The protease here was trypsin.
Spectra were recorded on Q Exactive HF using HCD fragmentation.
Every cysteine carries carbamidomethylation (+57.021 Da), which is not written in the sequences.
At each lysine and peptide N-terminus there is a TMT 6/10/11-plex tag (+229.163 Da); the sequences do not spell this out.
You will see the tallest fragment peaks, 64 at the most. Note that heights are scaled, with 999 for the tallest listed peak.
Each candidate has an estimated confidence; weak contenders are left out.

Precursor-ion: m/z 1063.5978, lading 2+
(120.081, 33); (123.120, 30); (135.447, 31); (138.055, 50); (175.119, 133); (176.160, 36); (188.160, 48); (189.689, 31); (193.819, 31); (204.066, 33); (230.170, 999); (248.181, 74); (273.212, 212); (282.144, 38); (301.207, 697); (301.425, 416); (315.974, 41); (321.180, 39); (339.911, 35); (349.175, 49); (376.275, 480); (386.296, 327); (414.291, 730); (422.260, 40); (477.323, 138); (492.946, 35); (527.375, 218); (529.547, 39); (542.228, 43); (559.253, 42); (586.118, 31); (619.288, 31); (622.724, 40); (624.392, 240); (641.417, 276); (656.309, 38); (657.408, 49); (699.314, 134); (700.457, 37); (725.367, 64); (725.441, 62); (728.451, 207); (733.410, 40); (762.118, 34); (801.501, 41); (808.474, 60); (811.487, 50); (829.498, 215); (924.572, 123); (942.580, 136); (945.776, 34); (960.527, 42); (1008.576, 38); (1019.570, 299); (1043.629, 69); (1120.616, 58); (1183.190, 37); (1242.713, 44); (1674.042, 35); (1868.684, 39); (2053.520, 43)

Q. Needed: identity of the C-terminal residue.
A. K, that is, lysine.

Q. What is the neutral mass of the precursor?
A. Using (m/z − 1.00728) × 2, the mass is 2125.181 Da.

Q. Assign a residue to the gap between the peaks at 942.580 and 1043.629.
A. The spacing of 101.049 matches threonine (T), whose residue mass is 101.048.

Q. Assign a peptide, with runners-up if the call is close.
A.
1. AIINSTITPNM(ox)TFTK	0.99

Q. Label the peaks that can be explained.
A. 120.081: imm. F, 230.170: intact tag, 273.212: a(1)+, 301.207: b(1)+, 376.275: y(1)+, 386.296: a(2)+, 414.291: b(2)+, 477.323: y(2)+, 527.375: b(3)+, 624.392: y(3)+, 641.417: b(4)+, 700.457: a(5)+, 725.441: y(4)+, 728.451: b(5)+, 801.501: a(6)+, 808.474: y(5)-CH4SO+, 811.487: b(6)-H2O+, 829.498: b(6)+, 924.572: b(7)-H2O+, 942.580: b(7)+, 1019.570: y(7)-CH4SO+, 1043.629: b(8)+, 1120.616: y(8)-CH4SO+

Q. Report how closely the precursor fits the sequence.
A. The theoretical value, m/z 1063.6002, yields a relative error of -2.3 ppm.

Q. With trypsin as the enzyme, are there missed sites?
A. No, none.